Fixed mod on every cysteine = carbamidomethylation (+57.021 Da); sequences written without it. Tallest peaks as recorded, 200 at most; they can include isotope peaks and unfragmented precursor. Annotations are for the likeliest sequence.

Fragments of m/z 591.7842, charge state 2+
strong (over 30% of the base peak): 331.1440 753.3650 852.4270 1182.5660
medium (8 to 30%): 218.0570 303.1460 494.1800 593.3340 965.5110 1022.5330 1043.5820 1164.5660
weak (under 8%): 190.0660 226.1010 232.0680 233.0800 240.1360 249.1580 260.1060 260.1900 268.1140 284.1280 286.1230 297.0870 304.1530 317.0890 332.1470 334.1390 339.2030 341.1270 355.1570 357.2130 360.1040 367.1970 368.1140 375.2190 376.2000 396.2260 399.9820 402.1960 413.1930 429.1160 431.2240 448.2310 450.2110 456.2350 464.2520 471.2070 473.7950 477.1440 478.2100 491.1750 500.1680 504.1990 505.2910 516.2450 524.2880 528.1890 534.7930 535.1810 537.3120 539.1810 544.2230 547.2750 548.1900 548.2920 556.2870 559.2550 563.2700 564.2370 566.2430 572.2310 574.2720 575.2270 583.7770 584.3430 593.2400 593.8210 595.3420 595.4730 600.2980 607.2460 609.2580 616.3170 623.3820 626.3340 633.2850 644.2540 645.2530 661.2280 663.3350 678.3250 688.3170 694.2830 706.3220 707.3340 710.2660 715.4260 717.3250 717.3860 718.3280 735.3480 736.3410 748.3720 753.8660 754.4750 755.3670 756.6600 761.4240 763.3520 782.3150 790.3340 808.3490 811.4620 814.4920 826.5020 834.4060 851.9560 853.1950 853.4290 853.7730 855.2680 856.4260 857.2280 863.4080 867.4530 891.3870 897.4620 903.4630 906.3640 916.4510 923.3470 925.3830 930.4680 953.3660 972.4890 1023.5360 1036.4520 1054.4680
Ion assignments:
- y3, 375.2190
- y6, 753.3650
- y7, 852.4270
- y8, 965.5110
- y9, 1022.5330
- b2, 218.0570
- b3, 331.1440
- b7, 808.3490
- b9, 1036.4520
- y3-H2O, 357.2130
- y6-H2O, 735.3480
- y6-NH3, 736.3410
- y7-H2O, 834.4060
- b5-H2O, 572.2310
- b7-H2O, 790.3340
- a2, 190.0660
- a3, 303.1460
- parent, 1182.5660
- internal-VC, 260.1060
- internal-AFD, 334.1390
- internal-VCAF, 478.2100
- b3 isotope, 332.1470
- y7 isotope, 853.4290
- y9 isotope, 1023.5360
First choice: CGIVCAFDLK (prob. 99%)
Mods: only the fixed ones
Monoisotopic mass: 1181.5573 Da
Explained intensity: 56%
Bonds covered: 6 of 9
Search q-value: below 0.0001
Measured neutral mass: 1181.554 Da

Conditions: The sample was obtained from Flavobacterium johnsoniae. Peptides were generated by digestion with trypsin. The experiment used timsTOF Pro as its mass spectrometer.